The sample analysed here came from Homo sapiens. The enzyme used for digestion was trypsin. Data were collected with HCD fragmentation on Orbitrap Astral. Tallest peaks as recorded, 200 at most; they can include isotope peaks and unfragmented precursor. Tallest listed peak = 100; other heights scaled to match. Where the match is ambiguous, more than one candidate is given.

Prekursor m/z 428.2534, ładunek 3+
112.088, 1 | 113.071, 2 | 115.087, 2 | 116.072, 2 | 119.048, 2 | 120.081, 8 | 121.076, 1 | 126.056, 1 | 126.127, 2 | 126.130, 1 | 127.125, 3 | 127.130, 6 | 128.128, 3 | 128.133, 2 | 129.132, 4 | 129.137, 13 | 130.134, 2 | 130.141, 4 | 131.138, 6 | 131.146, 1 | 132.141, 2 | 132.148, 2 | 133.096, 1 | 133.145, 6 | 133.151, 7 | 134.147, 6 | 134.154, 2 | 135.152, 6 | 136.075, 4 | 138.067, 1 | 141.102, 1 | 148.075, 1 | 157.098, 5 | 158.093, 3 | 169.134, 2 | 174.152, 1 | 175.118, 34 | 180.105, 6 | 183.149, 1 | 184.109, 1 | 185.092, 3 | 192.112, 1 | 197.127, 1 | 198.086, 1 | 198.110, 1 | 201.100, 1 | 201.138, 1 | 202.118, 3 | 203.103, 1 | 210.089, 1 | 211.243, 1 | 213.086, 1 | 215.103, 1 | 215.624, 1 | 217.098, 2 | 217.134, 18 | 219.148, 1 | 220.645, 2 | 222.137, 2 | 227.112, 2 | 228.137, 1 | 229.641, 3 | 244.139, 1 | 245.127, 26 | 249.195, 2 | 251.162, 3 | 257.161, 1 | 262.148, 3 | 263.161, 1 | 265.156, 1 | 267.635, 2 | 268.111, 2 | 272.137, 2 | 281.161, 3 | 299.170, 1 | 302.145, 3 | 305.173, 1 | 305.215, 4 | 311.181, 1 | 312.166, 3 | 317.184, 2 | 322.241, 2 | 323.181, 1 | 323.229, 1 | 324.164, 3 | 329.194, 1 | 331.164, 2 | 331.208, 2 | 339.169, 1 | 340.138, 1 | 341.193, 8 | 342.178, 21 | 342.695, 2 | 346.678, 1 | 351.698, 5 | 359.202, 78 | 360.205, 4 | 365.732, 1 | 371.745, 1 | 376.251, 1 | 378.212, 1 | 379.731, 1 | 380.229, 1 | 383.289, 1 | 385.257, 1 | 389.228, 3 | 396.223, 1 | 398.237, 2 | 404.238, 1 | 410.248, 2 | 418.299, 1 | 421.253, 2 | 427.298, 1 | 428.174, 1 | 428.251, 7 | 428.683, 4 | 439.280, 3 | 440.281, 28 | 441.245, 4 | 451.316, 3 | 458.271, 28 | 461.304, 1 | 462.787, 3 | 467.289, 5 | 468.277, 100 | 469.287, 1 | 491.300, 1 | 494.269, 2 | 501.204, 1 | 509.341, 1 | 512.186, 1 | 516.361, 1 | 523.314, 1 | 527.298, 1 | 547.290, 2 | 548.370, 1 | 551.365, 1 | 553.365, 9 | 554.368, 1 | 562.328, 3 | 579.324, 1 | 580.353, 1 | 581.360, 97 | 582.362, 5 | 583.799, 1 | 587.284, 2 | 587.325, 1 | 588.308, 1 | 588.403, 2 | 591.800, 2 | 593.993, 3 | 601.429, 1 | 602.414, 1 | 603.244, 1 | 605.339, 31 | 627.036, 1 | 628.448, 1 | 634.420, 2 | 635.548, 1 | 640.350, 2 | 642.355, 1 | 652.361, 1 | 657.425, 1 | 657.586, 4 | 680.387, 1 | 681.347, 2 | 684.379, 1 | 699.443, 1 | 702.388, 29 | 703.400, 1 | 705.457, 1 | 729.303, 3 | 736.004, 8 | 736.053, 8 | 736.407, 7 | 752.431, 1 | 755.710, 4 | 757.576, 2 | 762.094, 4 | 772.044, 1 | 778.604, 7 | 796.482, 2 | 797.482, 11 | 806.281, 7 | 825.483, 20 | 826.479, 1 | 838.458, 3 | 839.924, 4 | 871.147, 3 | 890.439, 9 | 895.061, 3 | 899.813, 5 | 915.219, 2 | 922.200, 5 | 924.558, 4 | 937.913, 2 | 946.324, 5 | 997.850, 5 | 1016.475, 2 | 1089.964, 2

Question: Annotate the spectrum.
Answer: 112.088 imm. R-NH3, 120.081 imm. F, 126.127 tag reporter, 126.130 tag reporter, 127.125 tag reporter, 127.130 tag reporter, 128.128 tag reporter, 128.133 tag reporter, 129.132 tag reporter, 129.137 tag reporter, 130.134 tag reporter, 130.141 tag reporter, 131.138 tag reporter, 131.146 tag reporter, 132.141 tag reporter, 132.148 tag reporter, 133.145 tag reporter, 133.151 tag reporter, 134.147 tag reporter, 134.154 tag reporter, 135.152 tag reporter, 136.075 imm. Y, 157.098 int. PS-CO, 158.093 y1-NH3+, 169.134 int. VP-CO, 175.118 y1+, 180.105 y3++, 185.092 int. PS, 197.127 int. VP, 229.641 y4++, 244.139 y2-H2O+, 245.127 y2-NH3+, 262.148 y2+, 305.215 cleaved tag, 341.193 y3-H2O+, 342.178 y3-NH3+, 342.695 y6-H2O++, 351.698 y6++, 359.202 y3+, 360.205 y3+ isotope, 428.251 parent+++, 440.281 a1+, 441.245 y4-NH3+, 458.271 y4+, 468.277 b1+, 553.365 a2+, 554.368 a2+ isotope, 581.360 b2+, 582.362 b2+ isotope, 587.325 y5-H2O+, 588.308 y5-NH3+, 605.339 y5+, 684.379 y6-H2O+, 702.388 y6+, 797.482 a4+, 825.483 b4+, 826.479 b4+ isotope, 924.558 b5+

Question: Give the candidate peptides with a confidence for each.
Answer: [+304.2071]-YLPFVPSR (0.99)